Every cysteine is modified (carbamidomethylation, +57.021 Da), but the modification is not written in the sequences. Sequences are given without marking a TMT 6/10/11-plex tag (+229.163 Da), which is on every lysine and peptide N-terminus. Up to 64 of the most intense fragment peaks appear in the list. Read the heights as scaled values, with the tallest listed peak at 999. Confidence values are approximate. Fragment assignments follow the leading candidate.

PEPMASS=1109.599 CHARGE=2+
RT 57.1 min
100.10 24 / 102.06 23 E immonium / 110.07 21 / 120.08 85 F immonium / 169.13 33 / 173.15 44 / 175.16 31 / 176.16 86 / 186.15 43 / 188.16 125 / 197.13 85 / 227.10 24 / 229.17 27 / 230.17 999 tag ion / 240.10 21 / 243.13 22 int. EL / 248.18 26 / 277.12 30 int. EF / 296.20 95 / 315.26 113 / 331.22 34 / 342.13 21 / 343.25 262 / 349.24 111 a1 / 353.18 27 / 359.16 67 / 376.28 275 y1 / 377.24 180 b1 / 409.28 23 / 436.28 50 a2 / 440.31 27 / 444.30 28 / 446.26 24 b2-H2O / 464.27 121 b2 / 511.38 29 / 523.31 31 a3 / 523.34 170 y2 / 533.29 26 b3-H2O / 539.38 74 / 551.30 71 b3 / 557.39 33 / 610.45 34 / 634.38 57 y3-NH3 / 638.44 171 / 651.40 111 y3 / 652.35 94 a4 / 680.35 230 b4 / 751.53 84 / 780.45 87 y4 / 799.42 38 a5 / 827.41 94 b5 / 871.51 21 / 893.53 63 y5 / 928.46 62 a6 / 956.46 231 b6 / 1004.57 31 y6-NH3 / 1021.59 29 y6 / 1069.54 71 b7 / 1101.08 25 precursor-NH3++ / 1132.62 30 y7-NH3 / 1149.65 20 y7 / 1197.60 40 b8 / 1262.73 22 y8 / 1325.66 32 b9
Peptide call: FSSEFELQQLEQFK
Estimated probability: 99%
Modified residues: only the fixed ones
Share of listed intensity explained: 67%
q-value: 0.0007
Organism: Mus musculus
Order not shown by the fragments: none

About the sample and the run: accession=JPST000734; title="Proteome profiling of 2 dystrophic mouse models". This sample is of Mus musculus origin. Experimental condition: strain: C57BL/6 background; material: tibialis anterior muscle; health: mixed: healthy and Duchenne muscular dystrophy models; time: 80 weeks of age; multiplexed genotypes: wild type, mdx, mdx52 (3 mice each); fraction: IEF fraction 35. Digestion enzyme: trypsin. The instrument was Q Exactive, and the fragmentation method was HCD.